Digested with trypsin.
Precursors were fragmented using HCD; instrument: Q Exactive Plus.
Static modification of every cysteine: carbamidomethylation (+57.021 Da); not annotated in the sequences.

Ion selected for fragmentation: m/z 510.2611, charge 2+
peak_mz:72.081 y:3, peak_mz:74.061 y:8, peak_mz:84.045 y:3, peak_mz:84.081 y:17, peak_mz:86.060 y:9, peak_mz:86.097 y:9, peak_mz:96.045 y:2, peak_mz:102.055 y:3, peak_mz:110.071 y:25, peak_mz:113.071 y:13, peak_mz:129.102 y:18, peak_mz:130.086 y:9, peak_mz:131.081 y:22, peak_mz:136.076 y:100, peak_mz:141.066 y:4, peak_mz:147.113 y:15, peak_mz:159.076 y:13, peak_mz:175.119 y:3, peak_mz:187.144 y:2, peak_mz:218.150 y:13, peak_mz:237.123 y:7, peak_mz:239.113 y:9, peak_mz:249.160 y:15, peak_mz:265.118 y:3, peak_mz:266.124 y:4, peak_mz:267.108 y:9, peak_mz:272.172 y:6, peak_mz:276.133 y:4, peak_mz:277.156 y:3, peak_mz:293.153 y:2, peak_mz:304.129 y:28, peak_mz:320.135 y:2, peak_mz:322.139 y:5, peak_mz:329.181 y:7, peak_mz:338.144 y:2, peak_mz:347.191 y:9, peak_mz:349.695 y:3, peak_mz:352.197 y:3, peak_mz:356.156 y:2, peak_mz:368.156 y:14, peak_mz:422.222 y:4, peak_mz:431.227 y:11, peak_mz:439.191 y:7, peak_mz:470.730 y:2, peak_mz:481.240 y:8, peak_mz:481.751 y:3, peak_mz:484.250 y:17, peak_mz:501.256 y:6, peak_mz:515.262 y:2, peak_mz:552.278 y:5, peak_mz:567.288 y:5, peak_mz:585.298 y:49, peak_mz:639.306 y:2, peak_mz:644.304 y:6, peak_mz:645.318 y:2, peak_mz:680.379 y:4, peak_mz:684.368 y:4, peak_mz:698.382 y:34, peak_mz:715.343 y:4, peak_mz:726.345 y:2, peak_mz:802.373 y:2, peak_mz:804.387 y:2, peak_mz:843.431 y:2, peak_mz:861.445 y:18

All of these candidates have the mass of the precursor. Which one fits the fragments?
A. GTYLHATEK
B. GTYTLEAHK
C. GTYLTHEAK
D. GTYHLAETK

C, GTYLTHEAK. Tally of matched b and y ions: 10 for A, 9 for B, 14 for C and 8 for D.

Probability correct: 0.99
Labelled peaks: 136.076: imm(Y), 585.298: y5, 698.382: y6, 304.129: b3-H2O, 110.071: imm(H), 131.081: a2, 129.102: y1-H2O, 861.445: y7, 84.081: imm(K-NH3), 484.250: y4, 147.113: y1, 249.160: internal YL-CO, 368.156: internal THE, 218.150: y2, 159.076: b2, 431.227: y7²⁺, 86.097: imm(L/I), 267.108: internal HE, 130.086: y1-NH3, 239.113: internal TH, 347.191: y3, 481.240: internal LTHE, 74.061: imm(T), 237.123: internal TY-CO, 329.181: y3-H2O, 439.191: internal THEA, 501.256: parent-H2O²⁺, 322.139: b3, 567.288: y5-H2O, 422.222: y7-H2O²⁺, 141.066: b2-H2O, 352.197: internal LTH, 349.695: y6²⁺, 277.156: internal YL, 265.118: internal TY, 84.045: imm(E-H2O), 481.751: y8²⁺, 102.055: imm(E), 338.144: internal HEA, 802.373: b7, 293.153: y5²⁺, 843.431: y7-H2O, 320.135: internal HEA-H2O, 515.262: internal YLTH